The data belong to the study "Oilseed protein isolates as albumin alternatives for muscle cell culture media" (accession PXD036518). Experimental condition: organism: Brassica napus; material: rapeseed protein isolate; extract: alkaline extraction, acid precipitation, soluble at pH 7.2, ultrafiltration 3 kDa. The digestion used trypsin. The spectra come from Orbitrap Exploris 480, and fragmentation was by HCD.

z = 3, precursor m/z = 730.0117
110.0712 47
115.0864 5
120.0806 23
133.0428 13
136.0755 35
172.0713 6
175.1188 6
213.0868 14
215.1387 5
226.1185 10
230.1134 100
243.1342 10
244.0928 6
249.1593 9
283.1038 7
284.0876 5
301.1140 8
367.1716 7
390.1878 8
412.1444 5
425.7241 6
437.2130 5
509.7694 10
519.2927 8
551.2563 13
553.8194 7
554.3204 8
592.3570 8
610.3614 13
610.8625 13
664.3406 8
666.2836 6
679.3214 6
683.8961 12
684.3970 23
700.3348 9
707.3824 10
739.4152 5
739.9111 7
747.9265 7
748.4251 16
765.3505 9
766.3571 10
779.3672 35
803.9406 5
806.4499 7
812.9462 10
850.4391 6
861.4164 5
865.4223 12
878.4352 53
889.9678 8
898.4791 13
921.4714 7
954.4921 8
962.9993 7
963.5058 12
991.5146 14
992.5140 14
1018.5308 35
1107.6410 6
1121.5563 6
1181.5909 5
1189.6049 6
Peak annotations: 136.0755 Y immonium | 1018.5308 y9 | 120.0806 F immonium | 133.0428 C(cam) immonium | 509.7694 y9++ | 707.3824 y6 | 700.3348 b6 | 592.3570 y5 | 806.4499 y7 | 921.4714 y8 | 175.1188 y1 | 1181.5909 y10
Possible peptides:
1) TPIEVC(+57.02)FC(+57.02)YPDVDAAFKR: 90%
Modified residues: carbamidomethylation on C6 and carbamidomethylation on C8; Chemical formula: C98H146N24O29S2; Matched intensity: 20%; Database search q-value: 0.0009; From protein: (rape) hypothetical protein (BnaCnng38880D, A0A078J684); Location: 81-98; Protein's organism: Brassica napus